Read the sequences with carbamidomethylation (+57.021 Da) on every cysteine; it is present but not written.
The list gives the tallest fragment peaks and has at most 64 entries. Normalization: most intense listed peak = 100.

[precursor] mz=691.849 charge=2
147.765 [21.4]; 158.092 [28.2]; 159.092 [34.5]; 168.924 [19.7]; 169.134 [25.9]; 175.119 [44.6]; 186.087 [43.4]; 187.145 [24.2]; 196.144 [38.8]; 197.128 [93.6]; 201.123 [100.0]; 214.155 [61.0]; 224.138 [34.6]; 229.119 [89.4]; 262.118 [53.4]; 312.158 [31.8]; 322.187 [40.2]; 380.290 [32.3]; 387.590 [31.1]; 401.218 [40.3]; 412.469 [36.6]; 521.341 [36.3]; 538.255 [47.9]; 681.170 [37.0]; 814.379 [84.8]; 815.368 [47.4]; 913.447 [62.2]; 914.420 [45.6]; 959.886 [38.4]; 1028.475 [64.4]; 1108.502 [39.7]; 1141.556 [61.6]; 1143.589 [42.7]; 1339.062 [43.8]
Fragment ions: {"y1 +R": 175.119, "y2 +F": 322.187, "y4 +SE": 538.255, "y6 +FE": 814.379, "y7 +V": 913.447, "y8 +D": 1028.475, "y9 +L": 1141.556, "y1-NH3": 158.092, "b2-H2O": 224.138, "a2": 214.155}
Candidate peptides: {"QLLDVFESEFR": 0.99}
Modifications: none
Source protein: Pseudouridine synthase (MMYC01_201896, A0A175WC77)
Position in protein: 71-81
Neutral mass: 1381.683 Da
Stretches of unproven order: Q1-L2, F6-E7, S8-E9

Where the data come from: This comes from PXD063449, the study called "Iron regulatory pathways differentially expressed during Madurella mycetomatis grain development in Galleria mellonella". Sample source (organism): Madurella mycetomatis. The sample: strain: MM55; material: mycelia; treatment: iron limitation; time: 7 days; medium: iron-deplete yeast nitrogen base with glucose and glutamine, pH 6.5; extract: SDS lysate, FASP tryptic digest. Digestion enzyme: trypsin. Fragmentation was carried out by HCD, with Q Exactive as the instrument.